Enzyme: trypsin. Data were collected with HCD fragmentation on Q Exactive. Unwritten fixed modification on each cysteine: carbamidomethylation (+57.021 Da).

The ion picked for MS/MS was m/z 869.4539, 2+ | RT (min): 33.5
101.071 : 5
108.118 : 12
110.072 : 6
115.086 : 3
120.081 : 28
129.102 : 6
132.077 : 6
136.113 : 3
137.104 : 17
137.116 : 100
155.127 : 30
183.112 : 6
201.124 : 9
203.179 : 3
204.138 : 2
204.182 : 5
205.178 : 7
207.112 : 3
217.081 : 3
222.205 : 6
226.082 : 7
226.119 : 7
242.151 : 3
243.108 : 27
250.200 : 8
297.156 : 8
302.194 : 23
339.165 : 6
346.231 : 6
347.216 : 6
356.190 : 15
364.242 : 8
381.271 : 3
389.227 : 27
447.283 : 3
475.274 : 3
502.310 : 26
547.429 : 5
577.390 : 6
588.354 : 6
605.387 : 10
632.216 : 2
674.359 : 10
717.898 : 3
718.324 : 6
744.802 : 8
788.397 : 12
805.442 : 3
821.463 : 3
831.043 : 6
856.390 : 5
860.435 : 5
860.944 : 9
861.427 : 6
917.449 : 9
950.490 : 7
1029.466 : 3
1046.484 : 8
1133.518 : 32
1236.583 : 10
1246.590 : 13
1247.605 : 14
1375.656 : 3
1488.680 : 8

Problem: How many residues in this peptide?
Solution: Its length is 15 residues.

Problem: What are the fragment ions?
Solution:
155.127 y1 +K[+8.0142]
302.194 y2 +F
389.227 y3 +S
502.310 y4 +L
674.359 y6 +GD
788.397 y7 +N
917.449 y8 +E
1046.484 y9 +E
1133.518 y10 +S
1246.590 y11 +L
250.200 b2 +K[+8.0142]I
364.242 b3 +N
605.387 b5 +QL
821.463 b7 +SE
950.490 b8 +E
1236.583 b11 +NGD
137.116 y1-H2O
1029.466 y9-NH3
346.231 b3-H2O
347.216 b3-NH3
475.274 b4-NH3
588.354 b5-NH3
222.205 a2
577.390 a5
860.435 prec-H2O 2+
860.944 prec-NH3 2+
183.112 int(LS-H2O)
201.124 int(LS)
217.081 int(SE)
242.151 int(QL)
243.108 int(NQ)
356.190 int(INQ)
101.071 Q immonium
120.081 F immonium

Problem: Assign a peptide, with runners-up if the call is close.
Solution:
1. K[+8.0142]INQLSEENGDLSFK[+8.0142]: very strong, 99%

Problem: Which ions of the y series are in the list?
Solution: y1, y2, y3, y4, y6, y7, y8, y9, y10 and y11.

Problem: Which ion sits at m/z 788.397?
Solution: Peak at m/z 788.397, assigned y7: the last 7 residues (NGDLSFK), charge 1+.

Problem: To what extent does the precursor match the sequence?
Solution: From the calculated m/z, 869.4531, an error of +1.0 ppm follows.

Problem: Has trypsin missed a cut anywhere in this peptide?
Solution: There are none.